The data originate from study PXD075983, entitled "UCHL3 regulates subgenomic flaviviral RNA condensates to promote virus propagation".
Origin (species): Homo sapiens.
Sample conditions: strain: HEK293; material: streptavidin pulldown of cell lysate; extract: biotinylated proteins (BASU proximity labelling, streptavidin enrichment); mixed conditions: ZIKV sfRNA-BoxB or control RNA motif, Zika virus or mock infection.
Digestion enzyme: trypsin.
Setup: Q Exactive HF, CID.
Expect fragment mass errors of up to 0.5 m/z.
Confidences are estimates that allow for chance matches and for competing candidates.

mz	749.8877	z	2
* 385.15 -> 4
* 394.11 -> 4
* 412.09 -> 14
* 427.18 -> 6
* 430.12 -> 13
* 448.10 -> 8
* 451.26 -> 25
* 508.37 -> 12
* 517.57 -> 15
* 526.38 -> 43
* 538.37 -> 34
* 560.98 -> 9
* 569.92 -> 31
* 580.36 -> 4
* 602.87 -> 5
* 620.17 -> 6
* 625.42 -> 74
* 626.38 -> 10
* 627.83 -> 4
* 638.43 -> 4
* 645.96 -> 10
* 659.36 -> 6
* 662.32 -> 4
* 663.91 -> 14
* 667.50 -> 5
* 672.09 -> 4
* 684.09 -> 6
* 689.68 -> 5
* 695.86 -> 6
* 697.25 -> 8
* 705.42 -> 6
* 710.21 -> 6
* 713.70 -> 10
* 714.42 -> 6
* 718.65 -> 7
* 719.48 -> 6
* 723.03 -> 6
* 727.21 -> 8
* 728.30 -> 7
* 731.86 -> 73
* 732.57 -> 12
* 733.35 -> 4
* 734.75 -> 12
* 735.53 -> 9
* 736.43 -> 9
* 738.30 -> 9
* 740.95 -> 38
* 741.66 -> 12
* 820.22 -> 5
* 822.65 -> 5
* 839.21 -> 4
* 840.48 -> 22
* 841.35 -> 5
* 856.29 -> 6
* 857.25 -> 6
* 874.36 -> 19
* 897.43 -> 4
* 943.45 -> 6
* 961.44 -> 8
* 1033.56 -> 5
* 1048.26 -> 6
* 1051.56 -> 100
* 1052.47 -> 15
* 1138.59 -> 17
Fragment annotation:
1051.56,y7
625.42,y3
526.38,y7 2+
740.95,prec-H2O 2+
538.37,y2
569.92,y8 2+
451.26,y1
840.48,y5
874.36,b9
1138.59,y8
1052.47,y7 iso1
663.91,y10 2+
430.12,b5-H2O
626.38,y3 iso1
560.98,y8-H2O 2+
961.44,b10
448.10,b5
659.36,b7
943.45,b10-H2O
856.29,b9-H2O
714.42,y11 2+
841.35,y5 iso1
1033.56,y7-H2O
Proposed peptide: ATSTSPNSQSSK[TMTpro] (secure, 99%)
Calculated mass: 1497.7596 Da; Bond coverage: 8 of 11; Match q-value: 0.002; Protein: Protein PRRC2C (PRRC2C, Q9Y520); Position in protein: 2690-2701; Organism: Homo sapiens; Observed mass: 1497.761 Da